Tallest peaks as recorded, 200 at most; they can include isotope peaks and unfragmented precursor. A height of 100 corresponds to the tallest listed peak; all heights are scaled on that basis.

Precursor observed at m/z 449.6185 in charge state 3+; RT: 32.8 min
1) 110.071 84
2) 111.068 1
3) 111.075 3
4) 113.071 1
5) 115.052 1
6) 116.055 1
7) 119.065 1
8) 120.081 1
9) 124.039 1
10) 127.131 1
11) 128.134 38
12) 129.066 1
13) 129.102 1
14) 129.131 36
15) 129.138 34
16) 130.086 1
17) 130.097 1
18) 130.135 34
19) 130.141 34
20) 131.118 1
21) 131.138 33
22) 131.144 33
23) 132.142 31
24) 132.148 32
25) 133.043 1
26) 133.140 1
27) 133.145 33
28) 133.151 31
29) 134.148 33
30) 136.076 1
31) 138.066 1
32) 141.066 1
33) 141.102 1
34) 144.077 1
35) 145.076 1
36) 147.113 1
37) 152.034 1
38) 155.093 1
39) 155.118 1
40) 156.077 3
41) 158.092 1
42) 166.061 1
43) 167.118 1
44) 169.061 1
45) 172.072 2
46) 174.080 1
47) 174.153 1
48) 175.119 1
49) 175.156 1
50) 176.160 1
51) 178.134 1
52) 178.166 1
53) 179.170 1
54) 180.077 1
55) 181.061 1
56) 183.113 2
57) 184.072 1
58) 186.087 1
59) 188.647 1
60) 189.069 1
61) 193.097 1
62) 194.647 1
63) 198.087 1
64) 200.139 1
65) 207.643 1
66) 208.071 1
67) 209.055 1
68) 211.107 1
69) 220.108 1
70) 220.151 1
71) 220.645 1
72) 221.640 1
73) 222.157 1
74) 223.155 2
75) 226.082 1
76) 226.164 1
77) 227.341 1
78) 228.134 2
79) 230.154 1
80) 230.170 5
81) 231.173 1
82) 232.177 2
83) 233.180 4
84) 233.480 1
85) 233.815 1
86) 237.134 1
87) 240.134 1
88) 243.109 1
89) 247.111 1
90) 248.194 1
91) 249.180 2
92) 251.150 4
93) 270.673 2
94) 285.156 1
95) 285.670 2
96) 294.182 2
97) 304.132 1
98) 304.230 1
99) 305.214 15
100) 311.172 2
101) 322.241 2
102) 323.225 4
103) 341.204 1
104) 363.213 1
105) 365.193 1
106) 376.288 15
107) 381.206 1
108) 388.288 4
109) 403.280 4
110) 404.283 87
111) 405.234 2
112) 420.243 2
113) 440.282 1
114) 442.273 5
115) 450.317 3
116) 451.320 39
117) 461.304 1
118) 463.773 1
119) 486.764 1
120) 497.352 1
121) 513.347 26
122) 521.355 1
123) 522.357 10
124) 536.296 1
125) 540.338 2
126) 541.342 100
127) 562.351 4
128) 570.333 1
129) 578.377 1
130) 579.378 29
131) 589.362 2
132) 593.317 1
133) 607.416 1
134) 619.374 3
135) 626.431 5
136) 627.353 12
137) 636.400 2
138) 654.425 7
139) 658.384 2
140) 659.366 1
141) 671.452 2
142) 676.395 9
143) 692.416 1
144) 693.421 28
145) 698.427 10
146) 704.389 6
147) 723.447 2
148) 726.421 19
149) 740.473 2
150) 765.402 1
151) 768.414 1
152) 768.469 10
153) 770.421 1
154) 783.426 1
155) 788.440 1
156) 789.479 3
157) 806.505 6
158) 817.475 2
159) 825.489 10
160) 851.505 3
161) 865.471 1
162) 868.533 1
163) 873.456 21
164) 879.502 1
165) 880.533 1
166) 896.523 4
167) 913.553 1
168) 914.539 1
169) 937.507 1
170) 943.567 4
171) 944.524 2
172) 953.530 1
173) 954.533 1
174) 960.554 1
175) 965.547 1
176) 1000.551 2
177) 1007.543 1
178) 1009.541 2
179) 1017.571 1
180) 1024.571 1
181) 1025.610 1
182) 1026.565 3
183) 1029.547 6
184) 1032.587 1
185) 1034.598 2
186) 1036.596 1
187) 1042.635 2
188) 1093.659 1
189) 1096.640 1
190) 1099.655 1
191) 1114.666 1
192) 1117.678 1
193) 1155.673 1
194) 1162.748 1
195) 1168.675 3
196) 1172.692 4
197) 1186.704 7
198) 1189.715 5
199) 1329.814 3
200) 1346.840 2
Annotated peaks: {"110.071": "imm(H)", "111.075": "imm(H) 13C", "127.131": "reporter", "128.134": "reporter", "129.066": "internal GA", "129.131": "reporter", "129.138": "reporter", "130.135": "reporter", "130.141": "reporter", "131.138": "reporter", "131.144": "reporter", "132.142": "reporter", "132.148": "reporter", "133.140": "reporter", "133.145": "reporter", "133.151": "reporter", "134.148": "reporter", "144.077": "internal NG-CO", "172.072": "internal NG", "200.139": "internal LN-CO", "223.155": "internal HL-CO", "226.164": "y1++", "228.134": "internal LN", "243.109": "internal NGA", "251.150": "internal HL", "285.156": "internal LNG", "305.214": "whole tag", "365.193": "internal HLN", "376.288": "a1+", "404.283": "b1+", "451.320": "y1+", "463.773": "y6-NH3++", "513.347": "a2+", "522.357": "y2+", "541.342": "b2+", "562.351": "y3-NH3+", "579.378": "y3+", "626.431": "a3+", "654.425": "b3+", "676.395": "y4-NH3+", "693.421": "y4+", "740.473": "a4+", "768.469": "b4+", "789.479": "y5-NH3+", "806.505": "y5+", "825.489": "b5+", "868.533": "a6+", "879.502": "b6-NH3+", "896.523": "b6+", "943.567": "y6+", "1346.840": "prec+"}
Ranking:
  [TMTpro]-VHLNGAK[TMTpro], 99%
Modified residues: a TMTpro tag on the N-terminus and a TMTpro tag on K7
Molecular formula: C48[13C]14H105N13[15N]4O15
Precursor mass error: +0.7 ppm
Cleavages seen: 6 of 6
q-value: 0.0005
Organism: Rattus norvegicus
Observed mass: 1345.834 Da
Order not fixed by the main ion series: none

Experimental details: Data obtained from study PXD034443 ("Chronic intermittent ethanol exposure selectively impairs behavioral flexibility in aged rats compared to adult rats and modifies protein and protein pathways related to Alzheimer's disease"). Sample from Rattus norvegicus. Sample conditions: material: hippocampus; time: aged (70 weeks old at start); tmt mix: ethanol gavage and water gavage rats; fraction: 13. Enzyme used for proteolysis: trypsin. Spectrometer: Q Exactive HF.